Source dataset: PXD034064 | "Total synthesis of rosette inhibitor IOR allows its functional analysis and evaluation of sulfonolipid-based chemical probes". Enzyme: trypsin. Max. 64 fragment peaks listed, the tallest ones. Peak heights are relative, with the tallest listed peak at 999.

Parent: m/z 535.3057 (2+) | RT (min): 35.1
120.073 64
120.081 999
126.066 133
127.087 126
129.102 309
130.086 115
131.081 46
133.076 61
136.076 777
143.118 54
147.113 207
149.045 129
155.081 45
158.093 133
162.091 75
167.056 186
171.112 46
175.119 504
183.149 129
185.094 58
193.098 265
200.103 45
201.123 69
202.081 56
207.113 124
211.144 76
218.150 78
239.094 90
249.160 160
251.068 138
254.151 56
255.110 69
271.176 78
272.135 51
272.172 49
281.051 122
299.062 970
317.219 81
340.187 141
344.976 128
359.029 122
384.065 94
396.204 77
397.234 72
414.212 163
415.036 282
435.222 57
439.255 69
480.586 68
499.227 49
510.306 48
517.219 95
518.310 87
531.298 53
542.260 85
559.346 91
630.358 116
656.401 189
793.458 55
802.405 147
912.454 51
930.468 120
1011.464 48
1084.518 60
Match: YIHPIEVAK
Assignment confidence: secure, 98%
Modifications: none
Formula: C51H80N12O13
Calculated monoisotopic mass: 1068.5968 Da
Mass error: +0.1 ppm
Matched intensity: 29%
Backbone bonds with an ion: 6 of 8
From protein: Ribonucleoside-diphosphate reductase (nrdA, A0A918Q5F2)
Organism: Echinicola pacifica
Order not fixed by the main ion series: Y1-I2, I5-E6
Interpreted peaks: y(1) at 147.113 | y(2) at 218.150 | y(3) at 317.219 | y(5) at 559.346 | y(6) at 656.401 | y(7) at 793.458 | y(7)++ at 397.234 | b(3) at 414.212 | y(1)-H2O at 129.102 | y(1)-NH3 at 130.086 | y(2)-NH3 at 201.123 | y(5)-H2O++ at 271.176 | b(3)-H2O at 396.204 | a(2) at 249.160 | internal-PIE at 340.187 | internal-PIEV at 439.255 | immonium Y at 136.076